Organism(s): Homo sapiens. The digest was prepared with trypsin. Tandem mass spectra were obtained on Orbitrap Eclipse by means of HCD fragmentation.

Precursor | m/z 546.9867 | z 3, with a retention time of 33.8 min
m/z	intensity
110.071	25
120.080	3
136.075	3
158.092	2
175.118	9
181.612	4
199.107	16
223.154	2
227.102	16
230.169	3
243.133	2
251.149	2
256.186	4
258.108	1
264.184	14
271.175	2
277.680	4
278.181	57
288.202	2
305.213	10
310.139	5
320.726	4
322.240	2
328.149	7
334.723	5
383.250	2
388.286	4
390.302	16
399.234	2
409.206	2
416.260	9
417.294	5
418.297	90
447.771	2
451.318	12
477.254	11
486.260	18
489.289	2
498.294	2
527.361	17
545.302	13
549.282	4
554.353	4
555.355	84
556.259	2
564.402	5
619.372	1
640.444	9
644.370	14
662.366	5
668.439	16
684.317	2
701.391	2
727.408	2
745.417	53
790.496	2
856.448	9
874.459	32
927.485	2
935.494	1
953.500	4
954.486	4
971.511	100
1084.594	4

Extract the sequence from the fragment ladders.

The precursor m/z of 546.9867 at charge 3+ translates to a neutral mass of 1637.938 Da.

y-ion ladder, read starting at the C-terminus, from H2O plus a proton (19.018):
y1 175.118: +156.100 = R
y2 288.202: +113.084 = L/I
y3 416.260: +128.058 = Q
y4 545.302: +129.042 = E
y5 644.370: +99.068 = V
y6 745.417: +101.047 = T
y7 874.459: +129.042 = E
y8 971.511: +97.052 = P
y9 1084.594: +113.083 = L/I
From the final y ion to the whole peptide (MH+): 554.35 = a gap (could be H + L/I, after taking off the terminal +304.21, in either order)

From a start of one proton (1.007), the b ions read from the N-terminal end:
b1 418.297: +417.290 = L/I with the terminal +304.21
b2 555.355: +137.058 = H
b3 668.439: +113.084 = L/I

The matching peptide is (tmtpro)-IHLPETVEQLR; 1637.943 Da is its calculated mass. Caveat: nothing in these steps tells L from I.

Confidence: very strong, 99%
Explained peaks:
imm. H: 110.071
y1-NH3: 158.092
y1: 175.118
internal PE-CO: 199.107
internal HL-CO: 223.154
internal PE: 227.102
internal HL: 251.149
internal EQ: 258.108
y2-NH3: 271.175
b2++: 278.181
y2: 288.202
cleaved tag: 305.213
internal PET-H2O: 310.139
internal PET: 328.149
b3++: 334.723
b4++: 383.250
a1: 390.302
y3-NH3: 399.234
y3: 416.260
b1: 418.297
b5++: 447.771
y8-H2O++: 477.254
y8++: 486.260
b6-H2O++: 489.289
b6++: 498.294
a2: 527.361
y4: 545.302
b2: 555.355
internal PETVE: 556.259
a3: 640.444
y5: 644.370
b3: 668.439
internal PETVEQ: 684.317
y6-H2O: 727.408
y6: 745.417
y7-H2O: 856.448
y7: 874.459
y8-H2O: 953.500
y8-NH3: 954.486
y8: 971.511
y9: 1084.594